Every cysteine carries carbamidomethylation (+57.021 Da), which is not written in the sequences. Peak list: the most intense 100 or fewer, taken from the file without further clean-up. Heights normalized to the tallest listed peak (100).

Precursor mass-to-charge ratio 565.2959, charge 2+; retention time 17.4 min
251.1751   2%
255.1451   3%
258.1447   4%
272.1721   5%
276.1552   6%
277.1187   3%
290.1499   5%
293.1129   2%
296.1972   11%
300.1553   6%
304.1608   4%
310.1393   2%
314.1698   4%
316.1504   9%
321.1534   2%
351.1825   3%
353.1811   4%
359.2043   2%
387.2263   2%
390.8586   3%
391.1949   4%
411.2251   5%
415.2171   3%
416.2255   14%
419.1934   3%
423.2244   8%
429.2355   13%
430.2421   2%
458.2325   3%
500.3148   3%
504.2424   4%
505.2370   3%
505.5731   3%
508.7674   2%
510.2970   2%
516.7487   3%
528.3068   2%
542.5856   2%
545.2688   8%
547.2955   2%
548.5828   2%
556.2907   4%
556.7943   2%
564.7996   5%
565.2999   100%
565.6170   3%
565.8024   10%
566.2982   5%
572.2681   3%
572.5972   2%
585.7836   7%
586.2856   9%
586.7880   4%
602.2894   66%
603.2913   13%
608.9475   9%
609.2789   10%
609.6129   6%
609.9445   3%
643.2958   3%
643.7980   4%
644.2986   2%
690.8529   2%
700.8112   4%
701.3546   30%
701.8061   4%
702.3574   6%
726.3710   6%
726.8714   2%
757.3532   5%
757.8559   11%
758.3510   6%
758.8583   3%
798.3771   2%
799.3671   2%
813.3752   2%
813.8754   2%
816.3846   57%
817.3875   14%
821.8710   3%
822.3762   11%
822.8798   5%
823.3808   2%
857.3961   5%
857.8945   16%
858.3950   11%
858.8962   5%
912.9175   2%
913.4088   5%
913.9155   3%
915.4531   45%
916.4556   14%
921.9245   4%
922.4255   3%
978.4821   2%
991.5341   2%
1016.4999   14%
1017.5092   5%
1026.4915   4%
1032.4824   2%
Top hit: LTVDVGEGSPR
Certainty: almost certain, 99%
Mods: none | Formula: C47H80N14O18 | Calculated monoisotopic mass: 1128.5775 Da | Matched intensity: 62% | Source protein: Methionine--tRNA ligase (metG, Q1D8K2) | Protein positions: 628-638 | Taxon: Myxococcus xanthus | Neutral mass: 1128.577 Da | Stretches of unproven order: P10-R11
What each peak is: 272.1721: y2; 359.2043: y3; 416.2255: y4; 545.2688: y5; 602.2894: y6; 701.3546: y7; 351.1825: y7++; 816.3846: y8; 915.4531: y9; 458.2325: y9++; 1016.4999: y10; 429.2355: b4; 528.3068: b5; 255.1451: y2-NH3; 798.3771: y8-H2O; 296.1972: b3-H2O; 411.2251: b4-H2O; 510.2970: b5-H2O; 556.2907: precursor-H2O++; 565.2999: precursor++; 314.1698: internal-VDV; 316.1504: internal-TVD; 415.2171: internal-TVDV; 430.2421: b4 isotope; 556.7943: precursor-H2O++ isotope; 565.8024: precursor++ isotope; 603.2913: y6 isotope; 702.3574: y7 isotope; 817.3875: y8 isotope; 916.4556: y9 isotope; 1017.5092: y10 isotope

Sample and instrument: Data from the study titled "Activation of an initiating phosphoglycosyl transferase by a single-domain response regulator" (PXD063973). Origin (species): Myxococcus xanthus DK 1622. Experimental condition: strain: DK1622 background; material: cells. The protein sample was treated with trypsin for digestion. Recorded with HCD fragmentation (instrument: Orbitrap Exploris 480).